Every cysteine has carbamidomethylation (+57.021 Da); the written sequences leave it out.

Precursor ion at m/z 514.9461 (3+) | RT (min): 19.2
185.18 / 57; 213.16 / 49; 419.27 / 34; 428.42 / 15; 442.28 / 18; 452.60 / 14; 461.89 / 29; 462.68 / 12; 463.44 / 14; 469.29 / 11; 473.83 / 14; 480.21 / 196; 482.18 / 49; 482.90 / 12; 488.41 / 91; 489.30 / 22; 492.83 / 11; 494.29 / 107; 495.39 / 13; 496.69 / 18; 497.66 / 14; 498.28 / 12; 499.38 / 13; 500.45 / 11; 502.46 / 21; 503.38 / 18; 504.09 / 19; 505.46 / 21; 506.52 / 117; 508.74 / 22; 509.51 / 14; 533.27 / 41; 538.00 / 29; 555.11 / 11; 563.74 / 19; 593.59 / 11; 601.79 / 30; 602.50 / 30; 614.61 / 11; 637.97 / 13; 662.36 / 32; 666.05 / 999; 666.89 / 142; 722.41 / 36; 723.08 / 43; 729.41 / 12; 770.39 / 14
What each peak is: 533.27 y4, 502.46 y9++, 538.00 y10++, 601.79 y11++, 666.05 y13++, 722.41 y14++, 482.18 y14+++, 213.16 b2, 185.18 a2
Peptide matches: {"VLGAQAVGQEGTEKR": "99%"}
PTMs: none
Monoisotopic mass: 1541.8162 Da
Precursor error: +0.2 ppm
Share of listed intensity explained: 52%
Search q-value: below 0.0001
Precursor neutral mass: 1541.816 Da

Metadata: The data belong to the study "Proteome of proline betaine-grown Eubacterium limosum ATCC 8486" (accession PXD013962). Sampled organism(s): Eubacterium limosum. Experimental condition: strain: ATCC 8486; material: cells; medium: defined medium with 50 mM proline betaine; treatment: growth substrate proline betaine. Proteins were digested with trypsin. Source instrument: Orbitrap Fusion. Expect fragment mass errors of up to 0.5 m/z.